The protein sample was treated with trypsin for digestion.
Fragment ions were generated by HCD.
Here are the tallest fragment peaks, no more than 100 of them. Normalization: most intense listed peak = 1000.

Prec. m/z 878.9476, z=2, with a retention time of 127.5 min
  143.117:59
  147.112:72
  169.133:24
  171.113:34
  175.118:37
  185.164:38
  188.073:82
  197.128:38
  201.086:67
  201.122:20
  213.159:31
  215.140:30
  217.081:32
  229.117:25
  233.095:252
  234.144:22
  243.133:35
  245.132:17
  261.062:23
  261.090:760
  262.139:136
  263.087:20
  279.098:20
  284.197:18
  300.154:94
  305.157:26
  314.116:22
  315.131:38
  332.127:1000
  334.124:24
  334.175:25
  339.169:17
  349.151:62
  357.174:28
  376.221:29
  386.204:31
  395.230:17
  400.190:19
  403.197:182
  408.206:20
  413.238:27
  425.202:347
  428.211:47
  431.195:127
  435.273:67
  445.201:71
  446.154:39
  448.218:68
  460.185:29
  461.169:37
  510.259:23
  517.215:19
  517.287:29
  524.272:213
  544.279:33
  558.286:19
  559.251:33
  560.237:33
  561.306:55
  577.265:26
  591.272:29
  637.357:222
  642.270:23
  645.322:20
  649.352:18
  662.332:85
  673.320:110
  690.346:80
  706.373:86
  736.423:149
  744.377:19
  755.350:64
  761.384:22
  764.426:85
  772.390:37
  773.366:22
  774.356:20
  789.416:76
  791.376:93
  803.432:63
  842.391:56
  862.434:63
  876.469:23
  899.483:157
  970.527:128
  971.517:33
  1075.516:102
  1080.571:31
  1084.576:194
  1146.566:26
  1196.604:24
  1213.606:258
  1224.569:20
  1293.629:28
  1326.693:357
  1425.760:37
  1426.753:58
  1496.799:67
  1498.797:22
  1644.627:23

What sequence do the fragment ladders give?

The precursor is at m/z 878.9476, its charge is 2+, and its neutral mass is 1755.881 Da.

Starting from water plus a proton (19.018), the y series reads from the C-terminus:
y1 147.112: +128.094 = K
y2 262.139: +115.027 = D
y3 425.202: +163.063 = Y
y4 524.272: +99.070 = V
y5 637.357: +113.085 = L/I
y6 736.423: +99.066 = V
y7 899.483: +163.060 = Y
y8 970.527: +71.044 = A
y10 1213.606: +243.079 = a gap that could be D + Q, or E + N
y11 1326.693: +113.087 = L/I
y12 1425.760: +99.067 = V
y13 1496.799: +71.039 = A
Taking the last y ion from MH+ leaves 260.09 = a gap that could be E + M

The b-ion series, read from the N-terminus, with a start of 1.007 (one proton):
b2 261.090: +260.083 = a gap that could be E + M
b3 332.127: +71.037 = A
b4 431.195: +99.068 = V
b5 544.279: +113.084 = L/I
b6 673.320: +129.041 = E

Given the precursor mass, the b ion at 673.320 and the y ion at 970.527 break bonds that are 114.05 apart: N

That gives <260.083>AVLENAYVLVYDK; these steps do not settle the rest. Mass does not tell L from I, so L stands for either.

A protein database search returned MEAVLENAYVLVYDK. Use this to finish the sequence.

260.083 = ME (calculated 260.083)
The peptide's calculated mass is 1755.875 Da.

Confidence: 99%
Fragment ions:
143.117: internal AV-CO
147.112: y_1
171.113: internal AV
185.164: internal VL-CO
201.086: internal EA
213.159: internal VL
215.140: internal LE-CO
233.095: a_2
243.133: internal LE
261.090: b_2
262.139: y_2
279.098: internal YD
284.197: internal AVL
300.154: internal EAV
314.116: b_3-H2O
315.131: internal ENA
332.127: b_3
334.175: internal AYV
349.151: internal NAY
357.174: internal LEN
376.221: internal YVL
413.238: internal EAVL
425.202: y_3
428.211: internal LENA
431.195: b_4
448.218: internal NAYV
524.272: y_4
544.279: b_5
637.357: y_5
673.320: b_6
736.423: y_6
899.483: y_7
970.527: y_8
1213.606: y_10
1326.693: y_11
1425.760: y_12
1426.753: y_12 isotope
1496.799: y_13